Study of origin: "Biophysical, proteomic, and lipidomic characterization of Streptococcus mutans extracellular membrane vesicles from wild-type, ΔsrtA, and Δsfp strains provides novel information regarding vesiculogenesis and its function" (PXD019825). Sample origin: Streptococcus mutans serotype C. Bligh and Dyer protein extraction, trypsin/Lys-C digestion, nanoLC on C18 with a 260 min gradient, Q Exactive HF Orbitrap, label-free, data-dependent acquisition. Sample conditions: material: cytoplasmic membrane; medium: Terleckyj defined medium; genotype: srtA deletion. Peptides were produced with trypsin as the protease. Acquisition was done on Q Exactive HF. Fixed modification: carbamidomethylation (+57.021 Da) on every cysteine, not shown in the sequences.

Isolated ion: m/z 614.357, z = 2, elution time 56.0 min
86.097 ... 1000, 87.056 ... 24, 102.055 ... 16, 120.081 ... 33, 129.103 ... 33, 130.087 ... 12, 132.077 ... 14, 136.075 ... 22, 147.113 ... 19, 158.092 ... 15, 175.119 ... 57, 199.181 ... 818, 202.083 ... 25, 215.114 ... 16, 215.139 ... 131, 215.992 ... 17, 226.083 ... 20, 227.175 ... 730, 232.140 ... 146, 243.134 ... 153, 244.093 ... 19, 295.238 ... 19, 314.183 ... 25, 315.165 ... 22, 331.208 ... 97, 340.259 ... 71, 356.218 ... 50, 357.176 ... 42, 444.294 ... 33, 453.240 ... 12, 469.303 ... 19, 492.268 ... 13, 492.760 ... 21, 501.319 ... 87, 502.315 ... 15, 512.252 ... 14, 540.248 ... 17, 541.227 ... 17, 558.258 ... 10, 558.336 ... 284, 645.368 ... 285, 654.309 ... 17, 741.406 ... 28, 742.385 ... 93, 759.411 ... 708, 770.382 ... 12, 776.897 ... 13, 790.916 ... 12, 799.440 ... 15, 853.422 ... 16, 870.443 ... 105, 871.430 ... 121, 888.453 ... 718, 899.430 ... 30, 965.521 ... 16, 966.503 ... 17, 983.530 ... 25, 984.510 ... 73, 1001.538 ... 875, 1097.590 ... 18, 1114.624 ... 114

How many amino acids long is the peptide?
Residue count: 12.

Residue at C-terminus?
Arginine (R)

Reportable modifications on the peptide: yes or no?
No, there is none to report.

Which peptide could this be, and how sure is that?
ILLENSGGIVGR
Match probability: 0.99

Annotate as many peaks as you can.
175.119 = y1 | 232.140 = y2 | 331.208 = y3 | 444.294 = y4 | 501.319 = y5 | 558.336 = y6 | 645.368 = y7 | 759.411 = y8 | 888.453 = y9 | 1001.538 = y10 | 1114.624 = y11 | 227.175 = b2 | 340.259 = b3 | 469.303 = b4 | 158.092 = y1-NH3 | 215.114 = y2-NH3 | 314.183 = y3-NH3 | 741.406 = y8-H2O | 742.385 = y8-NH3 | 870.443 = y9-H2O | 871.430 = y9-NH3 | 983.530 = y10-H2O | 984.510 = y10-NH3 | 492.268 = y10-H2O^2 | 492.760 = y10-NH3^2 | 1097.590 = y11-NH3 | 199.181 = a2 | 202.083 = internal NS | 215.139 = internal LE-CO | 226.083 = internal EN-H2O | 243.134 = internal LE | 244.093 = internal EN | 315.165 = internal SGGI | 356.218 = internal LLE | 357.176 = internal LEN | 86.097 = imm(L/I) | 87.056 = imm(N) | 102.055 = imm(E)

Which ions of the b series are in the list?
b2, b3 and b4.

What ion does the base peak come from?
The peak at m/z 86.097 belongs to imm(L/I), i.e. the immonium ion of leucine or isoleucine.

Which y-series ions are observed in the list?
y1, y2, y3, y4, y5, y6, y7, y8, y9, y10 and y11.

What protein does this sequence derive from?
phosphoenolpyruvate carboxykinase (ATP) (IGS65_001645, A0AAX1K3W5), residues 75 to 86.